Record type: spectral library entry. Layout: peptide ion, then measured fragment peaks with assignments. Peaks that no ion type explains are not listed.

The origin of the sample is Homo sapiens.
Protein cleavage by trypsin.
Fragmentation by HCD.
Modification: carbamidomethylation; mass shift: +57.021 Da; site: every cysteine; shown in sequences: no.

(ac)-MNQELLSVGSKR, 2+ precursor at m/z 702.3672
	m/z 146.063, Int. 14 "a1"
	m/z 174.058, Int. 25 "b1"
	m/z 175.119, Int. 22 "y1"
	m/z 230.112, Int. 1 "int QE-CO"
	m/z 240.096, Int. 1 "int QE-H2O"
	m/z 243.109, Int. 36 "int NQ"
	m/z 243.132, Int. 3 "int EL"
	m/z 258.108, Int. 13 "int QE"
	m/z 288.101, Int. 19 "b2"
	m/z 303.211, Int. 4 "y2"
	m/z 371.191, Int. 5 "int QEL"
	m/z 372.150, Int. 27 "int NQE"
	m/z 390.245, Int. 8 "y3"
	m/z 398.147, Int. 1 "b3-H2O"
	m/z 399.131, Int. 2 "b3-NH3"
	m/z 416.159, Int. 25 "b3"
	m/z 447.266, Int. 46 "y4"
	m/z 485.232, Int. 6 "int NQEL"
	m/z 494.790, Int. 2 "y9^2+"
	m/z 517.205, Int. 2 "a4"
	m/z 528.175, Int. 17 "b4-NH3"
	m/z 545.201, Int. 77 "b4"
	m/z 546.333, Int. 24 "y5"
	m/z 549.815, Int. 7 "y10-H2O^2+"
	m/z 550.312, Int. 10 "y10-NH3^2+"
	m/z 558.820, Int. 5 "y10^2+"
	m/z 607.331, Int. 9 "y11-NH3^2+"
	m/z 615.351, Int. 1 "y6-H2O"
	m/z 615.843, Int. 22 "y11^2+"
	m/z 616.344, Int. 22 "y6-NH3"
	m/z 633.367, Int. 97 "y6"
	m/z 641.255, Int. 5 "b5-NH3"
	m/z 658.284, Int. 20 "b5"
	m/z 693.364, Int. 7 "precursor-H2O^2+"
	m/z 693.858, Int. 23 "precursor-NH3^2+"
	m/z 746.450, Int. 100 "y7"
	m/z 771.372, Int. 4 "b6"
	m/z 842.512, Int. 1 "y8-NH3"
	m/z 859.535, Int. 82 "y8"
	m/z 971.555, Int. 6 "y9-NH3"
	m/z 988.577, Int. 56 "y9"
	m/z 1099.607, Int. 7 "y10-NH3"
	m/z 1116.642, Int. 16 "y10"
	m/z 1230.672, Int. 6 "y11"
Confidence: 99%